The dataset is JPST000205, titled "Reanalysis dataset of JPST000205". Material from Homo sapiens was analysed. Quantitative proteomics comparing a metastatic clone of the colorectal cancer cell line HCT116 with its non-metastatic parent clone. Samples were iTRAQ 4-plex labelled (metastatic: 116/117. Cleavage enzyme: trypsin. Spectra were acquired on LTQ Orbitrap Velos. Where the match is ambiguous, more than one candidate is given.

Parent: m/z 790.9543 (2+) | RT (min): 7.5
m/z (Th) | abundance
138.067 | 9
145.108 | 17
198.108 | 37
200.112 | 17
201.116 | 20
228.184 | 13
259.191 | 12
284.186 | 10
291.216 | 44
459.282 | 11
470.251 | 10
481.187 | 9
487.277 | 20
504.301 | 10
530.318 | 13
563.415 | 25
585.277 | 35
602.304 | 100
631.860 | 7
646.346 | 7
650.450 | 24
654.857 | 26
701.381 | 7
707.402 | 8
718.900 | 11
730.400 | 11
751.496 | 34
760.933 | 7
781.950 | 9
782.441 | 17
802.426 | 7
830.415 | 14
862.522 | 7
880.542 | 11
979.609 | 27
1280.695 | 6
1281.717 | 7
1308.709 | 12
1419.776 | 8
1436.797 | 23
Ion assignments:
602.304 → b4
291.216 → y1
585.277 → b4-NH3
751.496 → y4
979.609 → y6
563.415 → y2
650.450 → y3
487.277 → b3
145.108 → whole tag
782.441 → p-NH3^2
830.415 → b6
459.282 → a3
880.542 → y5
470.251 → b3-NH3
781.950 → p-H2O^2
802.426 → a6
1281.717 → y9 isotope
862.522 → y5-H2O
1280.695 → y9
What it could be:
* [+144.1021]-RGEDVETSK[+144.1021]K[+144.1021]: 0.99
Modified residues: an iTRAQ 4-plex tag on the N-terminus, an iTRAQ 4-plex tag on K9 and an iTRAQ 4-plex tag on K10 | Chemical formula: C58[13C]9H117N18[15N]3O22 | Precursor mass error: +2.9 ppm | Cleavages seen: 8 of 9 | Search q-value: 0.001 | Source protein: Endothelial differentiation-related factor 1 (EDF1, O60869) | Protein's organism: Homo sapiens | Precursor neutral mass: 1579.894 Da | Order not fixed by the main ion series: G2-E3